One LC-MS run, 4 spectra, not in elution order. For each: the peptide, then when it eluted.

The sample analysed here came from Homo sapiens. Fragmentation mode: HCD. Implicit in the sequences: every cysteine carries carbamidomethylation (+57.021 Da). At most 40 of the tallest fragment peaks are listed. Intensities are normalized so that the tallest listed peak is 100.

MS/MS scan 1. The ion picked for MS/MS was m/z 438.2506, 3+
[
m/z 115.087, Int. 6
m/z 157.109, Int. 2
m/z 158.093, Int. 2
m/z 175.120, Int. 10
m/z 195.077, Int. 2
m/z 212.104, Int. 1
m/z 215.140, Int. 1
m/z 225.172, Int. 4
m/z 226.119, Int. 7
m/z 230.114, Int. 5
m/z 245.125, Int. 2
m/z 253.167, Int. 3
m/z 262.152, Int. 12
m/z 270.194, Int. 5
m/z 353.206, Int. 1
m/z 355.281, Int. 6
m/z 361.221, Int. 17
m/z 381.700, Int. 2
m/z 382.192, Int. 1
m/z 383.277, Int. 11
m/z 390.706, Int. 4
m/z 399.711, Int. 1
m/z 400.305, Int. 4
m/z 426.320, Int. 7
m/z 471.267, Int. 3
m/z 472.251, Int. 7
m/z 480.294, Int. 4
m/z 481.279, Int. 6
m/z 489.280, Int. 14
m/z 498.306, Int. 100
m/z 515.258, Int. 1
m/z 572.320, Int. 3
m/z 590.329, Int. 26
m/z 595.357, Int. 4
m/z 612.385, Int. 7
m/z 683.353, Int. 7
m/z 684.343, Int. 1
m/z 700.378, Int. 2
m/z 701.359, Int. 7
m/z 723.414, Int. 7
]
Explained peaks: 175.12 (y1 +R) | 262.15 (y2 +S) | 361.22 (y3 +V) | 489.28 (y4 +Q) | 590.33 (y5 +T) | 270.19 (b2 +RL) | 383.28 (b3 +I) | 498.31 (b4 +D) | 595.36 (b5 +P) | 723.41 (b6 +Q) | 157.11 (y1-H2O) | 158.09 (y1-NH3) | 245.13 (y2-NH3) | 471.27 (y4-H2O) | 472.25 (y4-NH3) | 572.32 (y5-H2O) | 700.38 (y6-H2O) | 701.36 (y6-NH3) | 399.71 (y7-NH3 2+) | 253.17 (b2-NH3) | 480.29 (b4-H2O) | 481.28 (b4-NH3) | 353.21 (b6-H2O 2+) | 355.28 (a3) | 212.10 (QT-H2O internal) | 226.12 (PQ internal) | 230.11 (QT internal)
Leading candidate: RLIDPQTQVSR [0.99]
Elution time: 29.9 minutes

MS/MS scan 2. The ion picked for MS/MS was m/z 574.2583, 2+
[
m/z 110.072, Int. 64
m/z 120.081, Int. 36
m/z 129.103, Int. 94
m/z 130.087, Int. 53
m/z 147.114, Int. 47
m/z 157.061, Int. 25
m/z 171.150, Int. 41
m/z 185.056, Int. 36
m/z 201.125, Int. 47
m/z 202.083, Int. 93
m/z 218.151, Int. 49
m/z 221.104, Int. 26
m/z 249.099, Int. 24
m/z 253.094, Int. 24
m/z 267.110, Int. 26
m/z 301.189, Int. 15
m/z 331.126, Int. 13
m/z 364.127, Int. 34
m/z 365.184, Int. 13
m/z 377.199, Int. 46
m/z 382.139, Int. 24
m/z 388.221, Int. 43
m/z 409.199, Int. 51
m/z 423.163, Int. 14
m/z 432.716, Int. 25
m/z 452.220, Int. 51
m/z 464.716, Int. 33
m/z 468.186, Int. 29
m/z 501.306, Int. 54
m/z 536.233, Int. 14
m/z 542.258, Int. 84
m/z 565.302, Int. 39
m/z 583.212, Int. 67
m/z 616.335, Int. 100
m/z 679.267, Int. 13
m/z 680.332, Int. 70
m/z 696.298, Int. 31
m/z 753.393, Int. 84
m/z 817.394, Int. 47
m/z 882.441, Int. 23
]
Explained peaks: 147.11 (y1 +K) | 218.15 (y2 +A) | 365.18 (y3 +M[+15.9949]) | 452.22 (y4 +S) | 565.30 (y5 +L) | 680.33 (y6 +D) | 817.39 (y7 +H) | 409.20 (y7 2+) | 202.08 (b2 +SN) | 331.13 (b3 +E) | 468.19 (b4 +H) | 583.21 (b5 +D) | 696.30 (b6 +L) | 129.10 (y1-H2O) | 130.09 (y1-NH3) | 201.13 (y2-NH3) | 301.19 (y3-CH4SO) | 388.22 (y4-CH4SO) | 501.31 (y5-CH4SO) | 616.34 (y6-CH4SO) | 753.39 (y7-CH4SO) | 377.20 (y7-CH4SO 2+) | 882.44 (y8-CH4SO) | 464.72 (y8-H2O 2+) | 185.06 (b2-NH3) | 679.27 (b6-NH3) | 542.26 (precursor-CH4SO 2+) | 249.10 (EH-H2O internal) | 253.09 (HD internal) | 267.11 (EH internal) | 364.13 (EHD-H2O internal) | 382.14 (EHD internal) | 110.07 (Imm-H)
Leading candidate: SNEHDLSM[+15.9949]AK [0.99]
Elution time: 46.2 minutes

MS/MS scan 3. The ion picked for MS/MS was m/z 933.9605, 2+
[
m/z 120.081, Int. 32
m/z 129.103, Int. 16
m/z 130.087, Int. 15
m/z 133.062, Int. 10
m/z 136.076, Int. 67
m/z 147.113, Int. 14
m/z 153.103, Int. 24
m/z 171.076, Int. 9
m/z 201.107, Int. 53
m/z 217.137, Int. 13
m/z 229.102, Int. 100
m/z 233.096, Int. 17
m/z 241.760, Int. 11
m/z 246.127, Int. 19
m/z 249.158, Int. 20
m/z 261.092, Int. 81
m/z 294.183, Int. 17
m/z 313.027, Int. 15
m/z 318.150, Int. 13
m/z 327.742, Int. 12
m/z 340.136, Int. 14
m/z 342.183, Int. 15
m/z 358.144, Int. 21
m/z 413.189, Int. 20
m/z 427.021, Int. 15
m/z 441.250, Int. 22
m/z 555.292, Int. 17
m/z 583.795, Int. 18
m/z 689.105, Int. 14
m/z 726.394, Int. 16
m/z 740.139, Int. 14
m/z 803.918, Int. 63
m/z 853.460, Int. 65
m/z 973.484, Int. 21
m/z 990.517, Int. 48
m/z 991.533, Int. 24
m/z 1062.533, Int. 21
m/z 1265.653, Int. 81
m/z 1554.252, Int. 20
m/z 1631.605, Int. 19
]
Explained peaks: 147.11 (y1 +K) | 294.18 (y2 +F) | 441.25 (y3 +F) | 555.29 (y4 +N) | 853.46 (y7 +GQI) | 990.52 (y8 +H) | 1265.65 (y11 +GFA) | 803.92 (y14 2+ +PMI) | 261.09 (b2 +ME) | 358.14 (b3 +P) | 129.10 (y1-H2O) | 130.09 (y1-NH3) | 973.48 (y8-NH3) | 340.14 (b3-H2O) | 233.10 (a2) | 201.11 (PM-CO internal) | 229.10 (PM internal) | 342.18 (PMI internal) | 120.08 (Imm-F)
Leading candidate: MEPMIGFAHGQINFFK [0.99]
Elution time: 56.9 minutes

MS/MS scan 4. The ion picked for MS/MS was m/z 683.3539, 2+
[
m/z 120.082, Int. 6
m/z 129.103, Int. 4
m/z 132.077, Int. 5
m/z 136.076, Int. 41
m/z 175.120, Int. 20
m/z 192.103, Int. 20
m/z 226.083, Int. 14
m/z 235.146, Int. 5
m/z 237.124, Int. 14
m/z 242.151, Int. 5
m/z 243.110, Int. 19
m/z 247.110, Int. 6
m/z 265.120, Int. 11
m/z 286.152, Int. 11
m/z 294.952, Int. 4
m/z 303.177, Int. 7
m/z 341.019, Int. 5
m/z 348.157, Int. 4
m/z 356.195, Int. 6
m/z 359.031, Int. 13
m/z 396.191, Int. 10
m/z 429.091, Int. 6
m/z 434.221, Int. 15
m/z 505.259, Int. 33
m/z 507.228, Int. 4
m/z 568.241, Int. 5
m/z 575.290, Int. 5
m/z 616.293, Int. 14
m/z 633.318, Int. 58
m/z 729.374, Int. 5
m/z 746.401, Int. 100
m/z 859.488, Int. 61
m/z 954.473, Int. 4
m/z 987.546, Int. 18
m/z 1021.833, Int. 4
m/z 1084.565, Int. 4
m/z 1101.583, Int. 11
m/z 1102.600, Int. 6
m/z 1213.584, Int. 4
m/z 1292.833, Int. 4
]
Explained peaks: 175.12 (y1 +R) | 303.18 (y2 +Q) | 434.22 (y3 +M) | 505.26 (y4 +A) | 633.32 (y5 +Q) | 746.40 (y6 +L) | 859.49 (y7 +L) | 987.55 (y8 +Q) | 1101.58 (y9 +N) | 265.12 (b2 +YT) | 507.23 (b4 +NQ) | 286.15 (y2-NH3) | 616.29 (y5-NH3) | 729.37 (y6-NH3) | 1084.57 (y9-NH3) | 247.11 (b2-H2O) | 237.12 (a2) | 242.15 (QL internal) | 243.11 (NQ internal) | 356.20 (NQL internal) | 136.08 (Imm-Y)
Leading candidate: YTNQLLQAMQR [0.99]
Elution time: 45.3 minutes